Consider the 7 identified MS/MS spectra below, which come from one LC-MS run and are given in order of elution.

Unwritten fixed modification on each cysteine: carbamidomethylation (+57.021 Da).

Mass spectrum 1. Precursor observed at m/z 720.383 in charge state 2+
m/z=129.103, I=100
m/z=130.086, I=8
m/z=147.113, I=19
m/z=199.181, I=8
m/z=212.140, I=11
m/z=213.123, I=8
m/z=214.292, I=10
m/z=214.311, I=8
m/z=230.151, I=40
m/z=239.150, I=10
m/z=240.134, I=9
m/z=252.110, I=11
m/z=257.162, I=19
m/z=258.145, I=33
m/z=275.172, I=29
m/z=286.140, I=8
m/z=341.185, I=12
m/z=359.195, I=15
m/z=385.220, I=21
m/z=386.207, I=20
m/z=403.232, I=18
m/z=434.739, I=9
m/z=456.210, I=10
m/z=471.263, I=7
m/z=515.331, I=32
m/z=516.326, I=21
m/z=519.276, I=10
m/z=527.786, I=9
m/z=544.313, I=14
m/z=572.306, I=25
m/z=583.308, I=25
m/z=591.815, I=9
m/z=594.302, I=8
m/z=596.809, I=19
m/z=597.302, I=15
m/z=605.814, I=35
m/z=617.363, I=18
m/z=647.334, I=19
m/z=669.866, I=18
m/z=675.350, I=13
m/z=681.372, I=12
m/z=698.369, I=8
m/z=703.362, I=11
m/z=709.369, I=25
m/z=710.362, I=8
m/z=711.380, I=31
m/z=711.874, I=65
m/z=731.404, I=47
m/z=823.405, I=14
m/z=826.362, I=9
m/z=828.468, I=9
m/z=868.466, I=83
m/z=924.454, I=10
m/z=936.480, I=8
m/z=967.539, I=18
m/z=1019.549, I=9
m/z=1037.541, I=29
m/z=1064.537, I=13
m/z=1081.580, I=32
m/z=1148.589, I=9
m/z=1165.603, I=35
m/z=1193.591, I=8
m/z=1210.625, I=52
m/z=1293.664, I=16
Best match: TKENVHNTLQQK
Chance of being right: 99%
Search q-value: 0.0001
Observed mass: 1438.751 Da
Peaks accounted for:
129.103,y1-18
130.086,y1-17
147.113,y1
212.140,b2-18
213.123,b2-17
230.151,b2
252.110,internal-HN
257.162,y2-18
258.145,y2-17
275.172,y2
341.185,b3-18
359.195,b3
385.220,y3-18
386.207,y3-17
403.232,y3
434.739,y7^2+
456.210,b4-17
519.276,b9^2+
544.313,a5
572.306,b5
583.308,b10^2+
596.809,y10-18^2+
597.302,y10-17^2+
605.814,y10^2+
617.363,y5
647.334,b11^2+
669.866,y11^2+
681.372,a6
709.369,b6
711.380,prec-18^2+
711.874,prec-17^2+
731.404,y6
823.405,b7
868.466,y7
924.454,b8
967.539,y8
1037.541,b9
1081.580,y9
1165.603,b10
1193.591,y10-17
1210.625,y10
1293.664,b11

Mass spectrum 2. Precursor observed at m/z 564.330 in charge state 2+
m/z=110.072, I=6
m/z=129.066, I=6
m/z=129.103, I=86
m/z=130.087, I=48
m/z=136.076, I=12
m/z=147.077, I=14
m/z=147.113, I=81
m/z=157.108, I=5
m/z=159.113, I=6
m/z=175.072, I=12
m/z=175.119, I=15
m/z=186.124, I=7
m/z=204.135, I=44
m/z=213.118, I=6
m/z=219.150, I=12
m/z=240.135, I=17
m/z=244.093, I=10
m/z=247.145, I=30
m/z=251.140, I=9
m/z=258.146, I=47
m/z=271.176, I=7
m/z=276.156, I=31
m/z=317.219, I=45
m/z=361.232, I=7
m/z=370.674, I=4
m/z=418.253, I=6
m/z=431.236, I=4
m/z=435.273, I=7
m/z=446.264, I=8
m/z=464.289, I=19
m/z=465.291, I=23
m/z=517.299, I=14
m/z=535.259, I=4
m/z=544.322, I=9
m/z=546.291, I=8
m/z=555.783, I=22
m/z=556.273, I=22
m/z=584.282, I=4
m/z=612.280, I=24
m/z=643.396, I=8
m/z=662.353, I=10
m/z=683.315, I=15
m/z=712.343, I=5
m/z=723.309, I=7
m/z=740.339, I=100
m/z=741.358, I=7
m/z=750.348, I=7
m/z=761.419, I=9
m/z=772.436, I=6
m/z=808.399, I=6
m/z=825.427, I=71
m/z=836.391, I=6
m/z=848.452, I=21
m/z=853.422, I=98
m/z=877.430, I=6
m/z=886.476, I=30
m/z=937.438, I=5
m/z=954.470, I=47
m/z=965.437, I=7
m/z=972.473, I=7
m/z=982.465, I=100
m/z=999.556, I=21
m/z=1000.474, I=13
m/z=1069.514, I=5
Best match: KLNEVLQQR
Chance of being right: 85%
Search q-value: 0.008
Observed mass: 1126.645 Da
Peaks accounted for:
157.108,y1-18
175.119,y1
431.236,y3
544.322,y4
643.396,y5
772.436,y6
886.476,y7
999.556,y8

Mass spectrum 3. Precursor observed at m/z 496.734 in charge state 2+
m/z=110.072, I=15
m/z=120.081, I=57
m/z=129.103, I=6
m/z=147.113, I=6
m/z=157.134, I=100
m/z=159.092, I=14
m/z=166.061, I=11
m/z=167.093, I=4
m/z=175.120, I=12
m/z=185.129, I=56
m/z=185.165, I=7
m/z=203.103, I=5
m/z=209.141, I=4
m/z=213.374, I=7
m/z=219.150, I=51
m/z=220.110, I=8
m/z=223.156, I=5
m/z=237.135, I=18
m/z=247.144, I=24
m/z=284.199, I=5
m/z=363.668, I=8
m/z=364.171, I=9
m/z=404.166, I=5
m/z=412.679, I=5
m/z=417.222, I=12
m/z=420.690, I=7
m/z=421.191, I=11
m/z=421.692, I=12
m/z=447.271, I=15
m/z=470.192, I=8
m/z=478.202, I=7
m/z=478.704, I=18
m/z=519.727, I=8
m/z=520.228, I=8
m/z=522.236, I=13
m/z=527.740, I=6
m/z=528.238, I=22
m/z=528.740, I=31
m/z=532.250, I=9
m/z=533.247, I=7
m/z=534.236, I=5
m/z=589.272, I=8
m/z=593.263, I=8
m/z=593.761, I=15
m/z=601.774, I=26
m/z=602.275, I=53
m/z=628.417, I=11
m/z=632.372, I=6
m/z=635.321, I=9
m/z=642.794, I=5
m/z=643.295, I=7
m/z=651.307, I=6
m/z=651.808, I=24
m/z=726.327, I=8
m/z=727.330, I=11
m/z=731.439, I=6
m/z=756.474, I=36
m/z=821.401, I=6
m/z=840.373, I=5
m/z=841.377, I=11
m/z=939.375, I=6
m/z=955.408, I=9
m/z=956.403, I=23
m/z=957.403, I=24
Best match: GNWLCSQK
Chance of being right: 90%
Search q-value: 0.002
Observed mass: 991.453 Da
Peaks accounted for:
129.103,y1-18
147.113,y1
159.092,Imm-W
522.236,y4
635.321,y5
821.401,y6

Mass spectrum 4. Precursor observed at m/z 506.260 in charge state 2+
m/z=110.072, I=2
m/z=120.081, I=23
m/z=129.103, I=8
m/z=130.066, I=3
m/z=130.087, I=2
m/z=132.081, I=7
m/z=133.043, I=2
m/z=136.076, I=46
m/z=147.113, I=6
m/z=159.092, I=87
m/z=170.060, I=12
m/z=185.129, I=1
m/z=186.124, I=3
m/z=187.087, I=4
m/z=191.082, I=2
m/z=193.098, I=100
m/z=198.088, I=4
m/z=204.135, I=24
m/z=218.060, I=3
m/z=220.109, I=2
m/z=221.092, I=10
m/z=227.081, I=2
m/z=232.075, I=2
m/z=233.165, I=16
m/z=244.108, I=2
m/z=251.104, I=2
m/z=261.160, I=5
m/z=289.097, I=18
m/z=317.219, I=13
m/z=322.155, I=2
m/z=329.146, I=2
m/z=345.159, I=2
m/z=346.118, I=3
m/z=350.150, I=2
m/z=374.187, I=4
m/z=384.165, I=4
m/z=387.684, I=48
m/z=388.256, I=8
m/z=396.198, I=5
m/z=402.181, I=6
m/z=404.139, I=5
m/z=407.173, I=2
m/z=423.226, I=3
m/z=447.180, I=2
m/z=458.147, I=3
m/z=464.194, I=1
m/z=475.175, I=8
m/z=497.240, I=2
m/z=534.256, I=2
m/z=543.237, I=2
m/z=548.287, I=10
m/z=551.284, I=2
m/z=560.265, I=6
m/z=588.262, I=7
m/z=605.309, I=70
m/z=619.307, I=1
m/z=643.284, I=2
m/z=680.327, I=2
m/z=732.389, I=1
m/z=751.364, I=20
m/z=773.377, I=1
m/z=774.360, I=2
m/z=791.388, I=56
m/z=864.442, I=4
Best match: FLAEQFEK
Chance of being right: 90%
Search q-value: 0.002
Observed mass: 1010.505 Da
Peaks accounted for:
120.081,Imm-F
129.103,y1-18
130.087,y1-17
147.113,y1
233.165,a2
261.160,b2
423.226,y3
534.256,y4-17
551.284,y4
680.327,y5
751.364,y6
864.442,y7

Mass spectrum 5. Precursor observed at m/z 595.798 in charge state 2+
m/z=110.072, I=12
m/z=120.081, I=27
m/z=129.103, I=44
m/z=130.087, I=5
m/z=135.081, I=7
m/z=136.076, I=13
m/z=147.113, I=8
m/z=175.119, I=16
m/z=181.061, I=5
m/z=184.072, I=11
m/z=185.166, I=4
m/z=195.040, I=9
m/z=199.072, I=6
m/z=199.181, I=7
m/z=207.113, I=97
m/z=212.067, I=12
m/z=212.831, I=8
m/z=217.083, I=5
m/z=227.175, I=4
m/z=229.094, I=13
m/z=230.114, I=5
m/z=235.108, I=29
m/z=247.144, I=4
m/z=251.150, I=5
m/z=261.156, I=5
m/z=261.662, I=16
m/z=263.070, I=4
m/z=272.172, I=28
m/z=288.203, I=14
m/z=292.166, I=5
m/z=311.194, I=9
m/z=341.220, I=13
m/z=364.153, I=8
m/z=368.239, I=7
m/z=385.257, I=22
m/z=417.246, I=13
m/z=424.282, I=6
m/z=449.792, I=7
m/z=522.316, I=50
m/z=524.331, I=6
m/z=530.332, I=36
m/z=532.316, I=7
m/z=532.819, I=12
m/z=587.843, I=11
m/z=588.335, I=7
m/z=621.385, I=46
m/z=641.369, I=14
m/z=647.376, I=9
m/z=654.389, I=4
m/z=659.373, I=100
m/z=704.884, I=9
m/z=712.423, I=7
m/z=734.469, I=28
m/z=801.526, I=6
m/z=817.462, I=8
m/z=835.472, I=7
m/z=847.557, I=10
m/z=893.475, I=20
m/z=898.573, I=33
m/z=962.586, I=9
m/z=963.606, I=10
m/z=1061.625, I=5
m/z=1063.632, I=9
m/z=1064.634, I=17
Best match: ESDFALMHLK
Chance of being right: 90%
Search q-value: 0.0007
Observed mass: 1189.581 Da
Peaks accounted for:
110.072,Imm-H
120.081,Imm-F
129.103,y1-18
130.087,y1-17
147.113,y1
199.072,b2-18
217.083,b2
641.369,y5
712.423,y6
Probable co-eluting peptide: NNM[Oxidation]DTQTDIIVHLPR/3 at m/z 594.97, with y1 175.119, b2 229.094, y2 272.172, y3 385.257, y4 522.316, y5 621.385, y6 734.469, y9 1063.632

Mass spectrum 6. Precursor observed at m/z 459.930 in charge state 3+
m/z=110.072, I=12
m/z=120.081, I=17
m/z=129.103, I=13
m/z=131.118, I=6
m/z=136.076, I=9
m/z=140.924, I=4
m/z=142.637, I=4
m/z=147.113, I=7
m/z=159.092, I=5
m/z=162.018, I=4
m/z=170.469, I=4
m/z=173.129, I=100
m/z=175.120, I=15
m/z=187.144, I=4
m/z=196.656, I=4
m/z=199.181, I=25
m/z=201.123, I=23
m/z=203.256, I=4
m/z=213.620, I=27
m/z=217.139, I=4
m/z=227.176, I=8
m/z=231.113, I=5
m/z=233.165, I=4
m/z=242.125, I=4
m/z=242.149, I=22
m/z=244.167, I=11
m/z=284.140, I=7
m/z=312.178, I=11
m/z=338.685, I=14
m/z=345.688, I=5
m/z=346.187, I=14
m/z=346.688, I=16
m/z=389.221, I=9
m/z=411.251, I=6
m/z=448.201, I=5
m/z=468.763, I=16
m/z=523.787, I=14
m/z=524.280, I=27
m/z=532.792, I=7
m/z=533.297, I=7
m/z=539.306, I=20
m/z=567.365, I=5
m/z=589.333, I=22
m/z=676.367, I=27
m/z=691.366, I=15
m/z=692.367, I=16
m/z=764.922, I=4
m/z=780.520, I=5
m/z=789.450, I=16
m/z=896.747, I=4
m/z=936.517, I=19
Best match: SLLQFIHQVHR
Chance of being right: 99%
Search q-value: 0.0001
Observed mass: 1376.768 Da
Peaks accounted for:
110.072,Imm-H
120.081,Imm-F
173.129,a2
175.120,y1
199.181,internal-LL-28
201.123,b2
227.176,internal-LL
242.149,internal-LQ
312.178,y2
338.685,y5^2+
389.221,internal-LQF
411.251,y3
468.763,y7^2+
524.280,y8-17^2+
532.792,y8^2+
533.297,y8^2+ M+1
539.306,y4
589.333,b5
676.367,y5
789.450,y6
936.517,y7

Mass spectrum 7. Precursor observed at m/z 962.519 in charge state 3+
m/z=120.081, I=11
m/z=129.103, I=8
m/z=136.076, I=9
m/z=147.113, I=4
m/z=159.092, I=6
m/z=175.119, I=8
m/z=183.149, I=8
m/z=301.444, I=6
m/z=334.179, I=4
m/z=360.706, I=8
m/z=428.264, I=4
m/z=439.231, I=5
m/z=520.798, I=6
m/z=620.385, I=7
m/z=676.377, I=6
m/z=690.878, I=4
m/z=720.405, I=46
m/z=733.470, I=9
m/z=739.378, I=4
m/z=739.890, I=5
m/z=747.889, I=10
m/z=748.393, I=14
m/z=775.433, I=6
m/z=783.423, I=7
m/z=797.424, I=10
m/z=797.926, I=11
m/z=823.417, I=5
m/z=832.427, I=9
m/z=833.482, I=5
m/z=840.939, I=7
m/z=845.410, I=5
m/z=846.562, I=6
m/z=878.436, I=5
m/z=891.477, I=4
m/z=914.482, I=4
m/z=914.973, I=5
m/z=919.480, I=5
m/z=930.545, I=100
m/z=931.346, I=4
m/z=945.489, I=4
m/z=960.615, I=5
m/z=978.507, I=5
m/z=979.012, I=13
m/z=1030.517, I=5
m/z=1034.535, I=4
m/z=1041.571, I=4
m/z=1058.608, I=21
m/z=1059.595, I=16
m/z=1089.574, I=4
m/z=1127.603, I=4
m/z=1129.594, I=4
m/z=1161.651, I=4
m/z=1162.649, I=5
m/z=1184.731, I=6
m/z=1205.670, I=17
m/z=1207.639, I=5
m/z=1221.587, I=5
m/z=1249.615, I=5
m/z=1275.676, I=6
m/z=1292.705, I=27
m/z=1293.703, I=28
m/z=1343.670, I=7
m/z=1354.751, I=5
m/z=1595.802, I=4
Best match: KAHGILLLNSNAM[Oxidation]DVSFQPIPALTYR
Chance of being right: 99%
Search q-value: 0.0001
Observed mass: 2884.535 Da
Peaks accounted for:
120.081,Imm-F
136.076,Imm-Y
175.119,y1
334.179,internal-VSF
360.706,y6^2+
439.231,y3
520.798,y9-18^2+
620.385,b6
720.405,y6
733.470,b7
739.378,b14-17^2+
747.889,b14^2+
748.393,b14^2+ M+1
797.424,b15^2+
797.926,b15^2+ M+1
832.427,b16-17^2+
833.482,y7
840.939,b16^2+
846.562,b8
914.482,b17^2+
930.545,y8
960.615,b9
978.507,b18^2+
1041.571,y9-17
1058.608,y9
1205.670,y10
1275.676,y11-17
1292.705,y11
1293.703,y11 M+1

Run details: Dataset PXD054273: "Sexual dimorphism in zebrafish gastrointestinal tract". Organism: Danio rerio. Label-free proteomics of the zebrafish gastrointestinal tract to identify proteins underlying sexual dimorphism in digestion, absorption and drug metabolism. Conditions of this sample: material: gastrointestinal tract. Digestion enzyme: trypsin. Instrument and fragmentation method: Q Exactive HF, HCD.